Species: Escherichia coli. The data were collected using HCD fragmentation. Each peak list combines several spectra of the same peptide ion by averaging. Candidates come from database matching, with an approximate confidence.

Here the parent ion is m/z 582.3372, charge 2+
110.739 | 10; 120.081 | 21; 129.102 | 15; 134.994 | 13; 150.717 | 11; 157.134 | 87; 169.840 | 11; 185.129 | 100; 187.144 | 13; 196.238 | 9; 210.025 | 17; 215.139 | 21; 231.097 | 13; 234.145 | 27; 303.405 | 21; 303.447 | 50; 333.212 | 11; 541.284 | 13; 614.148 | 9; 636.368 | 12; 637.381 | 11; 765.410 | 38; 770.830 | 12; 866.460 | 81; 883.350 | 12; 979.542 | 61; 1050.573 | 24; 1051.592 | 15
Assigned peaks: 234.145 -> y2; 333.212 -> y3; 636.368 -> y5; 765.410 -> y6; 866.460 -> y7; 979.542 -> y8; 1050.573 -> y9; 185.129 -> b2; 129.102 -> y1-H2O; 157.134 -> a2; 187.144 -> internal LT-CO; 215.139 -> internal LT; 231.097 -> internal TE; 1051.592 -> y9+i
Likeliest peptide: LALTEW[+3.9949]LVSK
Probability correct: 99%
Formula: C54H90N12O16
Monoisotopic mass: 1162.6598 Da
Organism: Escherichia coli
Residues whose order the peaks leave open: W6-L7, S9-K10